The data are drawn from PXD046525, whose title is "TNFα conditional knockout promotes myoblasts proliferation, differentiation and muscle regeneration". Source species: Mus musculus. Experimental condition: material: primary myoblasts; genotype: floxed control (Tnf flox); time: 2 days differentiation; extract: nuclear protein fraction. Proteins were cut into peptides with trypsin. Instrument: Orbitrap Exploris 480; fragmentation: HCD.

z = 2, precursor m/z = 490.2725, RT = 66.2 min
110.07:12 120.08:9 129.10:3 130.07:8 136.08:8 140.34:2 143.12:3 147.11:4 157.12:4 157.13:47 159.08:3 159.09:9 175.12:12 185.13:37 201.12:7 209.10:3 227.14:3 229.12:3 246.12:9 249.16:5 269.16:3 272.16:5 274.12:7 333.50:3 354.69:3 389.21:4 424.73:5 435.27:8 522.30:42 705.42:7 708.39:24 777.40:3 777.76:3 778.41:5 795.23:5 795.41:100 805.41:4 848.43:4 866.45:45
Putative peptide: LASWSFLR (confidence 0.99)
Modified residues: none
Molecular formula: C47H70N12O11
Theoretical neutral mass: 978.5287 Da
Precursor error: +1.8 ppm
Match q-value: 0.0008
Source protein: Glucoside xylosyltransferase 1 (Gxylt1, Q3UHH8)
Protein's organism: Mus musculus
Measured neutral mass: 978.530 Da
Order not fixed by the main ion series: F6-L7
Assigned peaks: y1 = 175.12, y3 = 435.27, y4 = 522.30, y5 = 708.39, y5^2 = 354.69, y6 = 795.41, y7 = 866.45, b2 = 185.13, b3 = 272.16, y6-H2O = 777.40, y6-H2O^2 = 389.21, y7-H2O^2 = 424.73, a2 = 157.13, AS internal = 159.08, SW-CO internal = 246.12, SW internal = 274.12, immonium F = 120.08, immonium W = 159.09